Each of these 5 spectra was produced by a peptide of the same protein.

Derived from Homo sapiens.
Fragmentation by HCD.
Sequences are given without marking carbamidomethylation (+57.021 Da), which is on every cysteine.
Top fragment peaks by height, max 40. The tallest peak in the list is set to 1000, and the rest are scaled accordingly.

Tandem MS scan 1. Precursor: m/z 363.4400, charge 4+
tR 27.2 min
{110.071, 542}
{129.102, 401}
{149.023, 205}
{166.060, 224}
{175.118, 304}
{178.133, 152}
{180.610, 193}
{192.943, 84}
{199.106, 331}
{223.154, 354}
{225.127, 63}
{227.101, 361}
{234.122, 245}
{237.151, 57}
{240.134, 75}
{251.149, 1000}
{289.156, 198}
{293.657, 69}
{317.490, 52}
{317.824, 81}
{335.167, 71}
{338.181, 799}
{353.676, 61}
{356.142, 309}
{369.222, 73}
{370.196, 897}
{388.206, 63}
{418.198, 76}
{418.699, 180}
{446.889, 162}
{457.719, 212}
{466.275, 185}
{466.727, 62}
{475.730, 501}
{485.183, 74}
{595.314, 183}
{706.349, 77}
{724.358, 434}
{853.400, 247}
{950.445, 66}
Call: IHLHPEEEKYR
Probability: 99%
Marked peaks: b2 (251.15); y2 (338.18); imm. H (110.07); y7^2 (475.73); y5 (724.36); internal PE (227.10); a2 (223.15); internal PE-28 (199.11); internal PEE (356.14); y1 (175.12); y6 (853.40); y4-18^2 (289.16); y3 (466.28); y4 (595.31); y5-18 (706.35); y6-18^2 (418.20); internal PEEE (485.18); y10^4 (335.17); y7 (950.45); internal HLH (388.21); y3-17^2 (225.13); y7-18^2 (466.73); y5-18^2 (353.68); y7^3 (317.49)

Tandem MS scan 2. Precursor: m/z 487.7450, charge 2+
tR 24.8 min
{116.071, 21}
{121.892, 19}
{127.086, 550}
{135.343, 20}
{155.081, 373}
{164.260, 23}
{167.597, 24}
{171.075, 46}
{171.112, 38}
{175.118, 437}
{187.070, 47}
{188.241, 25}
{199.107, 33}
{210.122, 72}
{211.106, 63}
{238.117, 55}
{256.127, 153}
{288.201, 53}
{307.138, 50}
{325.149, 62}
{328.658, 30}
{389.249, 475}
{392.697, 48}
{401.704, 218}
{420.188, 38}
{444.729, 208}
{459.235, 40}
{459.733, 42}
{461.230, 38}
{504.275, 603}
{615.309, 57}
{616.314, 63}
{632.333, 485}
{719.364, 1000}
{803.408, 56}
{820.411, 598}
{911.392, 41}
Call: GPTSQDTIR
Probability: 99%
Marked peaks: y6 (719.36); y4 (504.28); y7 (820.41); a2 (127.09); y5 (632.33); y3 (389.25); y1 (175.12); b2 (155.08); y7-18^2 (401.70); b3 (256.13); b4-18 (325.15); y5-17 (615.31); b3-18 (238.12); y2 (288.20); y8^2 isotope (459.73); y8^2 (459.24); internal PT-28 (171.11); internal PT (199.11)

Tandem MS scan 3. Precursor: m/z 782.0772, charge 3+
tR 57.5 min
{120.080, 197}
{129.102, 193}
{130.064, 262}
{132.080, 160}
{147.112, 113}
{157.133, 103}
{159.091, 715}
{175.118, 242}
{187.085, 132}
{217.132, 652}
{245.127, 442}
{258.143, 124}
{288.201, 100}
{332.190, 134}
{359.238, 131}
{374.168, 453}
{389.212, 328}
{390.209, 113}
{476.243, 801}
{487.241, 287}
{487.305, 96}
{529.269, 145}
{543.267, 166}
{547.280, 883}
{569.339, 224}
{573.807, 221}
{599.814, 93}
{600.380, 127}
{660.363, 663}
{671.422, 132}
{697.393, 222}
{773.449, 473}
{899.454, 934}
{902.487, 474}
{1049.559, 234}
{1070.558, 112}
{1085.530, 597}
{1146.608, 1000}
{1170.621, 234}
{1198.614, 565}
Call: VREALQSDWLPFELLASGGQK
Probability: 99%
Marked peaks: y11 (1146.61); b8 (899.45); y6 (547.28); y5 (476.24); imm. W (159.09); y7 (660.36); internal PF-28 (217.13); b9 (1085.53); b10 (1198.61); y9 (902.49); y8 (773.45); internal PFE (374.17); internal PF (245.13); y4 (389.21); y10 (1049.56); a10 (1170.62); b5 (569.34); b6 (697.39); y11^2 (573.81); b2-17^2 (120.08); y1-18 (129.10); b9^2 (543.27); y6-18 (529.27); y3 (332.19); y2-17 (258.14); y1 (147.11); b10^2 (599.81)

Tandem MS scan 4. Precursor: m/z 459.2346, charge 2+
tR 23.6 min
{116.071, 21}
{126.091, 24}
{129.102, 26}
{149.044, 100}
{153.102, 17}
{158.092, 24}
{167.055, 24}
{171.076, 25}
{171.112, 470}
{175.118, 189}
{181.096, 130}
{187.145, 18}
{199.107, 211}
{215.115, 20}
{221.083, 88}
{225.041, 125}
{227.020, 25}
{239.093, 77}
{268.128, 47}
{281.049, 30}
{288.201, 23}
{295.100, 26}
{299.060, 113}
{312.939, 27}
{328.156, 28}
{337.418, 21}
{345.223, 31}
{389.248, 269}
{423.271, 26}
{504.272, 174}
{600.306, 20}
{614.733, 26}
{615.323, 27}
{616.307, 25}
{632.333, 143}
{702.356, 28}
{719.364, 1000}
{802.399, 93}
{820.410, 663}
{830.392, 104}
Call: PTSQDTIR
Probability: 99%
Marked peaks: y6 (719.36); y7 (820.41); a2 (171.11); y3 (389.25); b2 (199.11); y1 (175.12); y4 (504.27); y5 (632.33); b2-18 (181.10); y7-18 (802.40); b3-18 (268.13); y1-17 (158.09); y2 (288.20)

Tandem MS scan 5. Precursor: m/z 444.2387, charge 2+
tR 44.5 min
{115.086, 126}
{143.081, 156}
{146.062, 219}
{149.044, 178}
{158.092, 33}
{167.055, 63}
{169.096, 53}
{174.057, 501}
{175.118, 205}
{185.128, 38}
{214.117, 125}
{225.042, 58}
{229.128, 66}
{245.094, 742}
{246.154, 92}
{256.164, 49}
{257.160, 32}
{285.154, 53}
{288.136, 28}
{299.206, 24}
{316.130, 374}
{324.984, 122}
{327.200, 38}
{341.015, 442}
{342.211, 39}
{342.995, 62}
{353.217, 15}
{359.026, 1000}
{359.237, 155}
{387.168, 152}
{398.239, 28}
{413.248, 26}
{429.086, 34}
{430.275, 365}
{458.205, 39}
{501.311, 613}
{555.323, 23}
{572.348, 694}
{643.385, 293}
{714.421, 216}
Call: [Acetyl]-MAAAAALAR
Probability: 99%
Marked peaks: b2 (245.09); y6 (572.35); y5 (501.31); b1 (174.06); b3 (316.13); y4 (430.28); y7 (643.39); a1 (146.06); y8 (714.42); y1 (175.12); internal AA (143.08); y3 (359.24); b4 (387.17); internal AA-28 (115.09); internal AAA (214.12); y2 (246.15); y2-17 (229.13); internal AAAA (285.15); internal AAL (256.16); b5 (458.21); y3-17 (342.21); internal AAAL (327.20); internal AL (185.13); y1-17 (158.09); a3 (288.14); y4-17 (413.25); y6-17 (555.32)

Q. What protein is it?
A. UBX domain-containing protein 6 (UBXN6, Q9BZV1).

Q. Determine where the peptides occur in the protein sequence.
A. MAAAAALAR (54-62), GPTSQDTIR (72-80), PTSQDTIR (73-80), IHLHPEEEKYR (185-195), VREALQSDWLPFELLASGGQK (366-386).

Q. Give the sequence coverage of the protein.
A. 11% of the protein: 50 of 441 residues.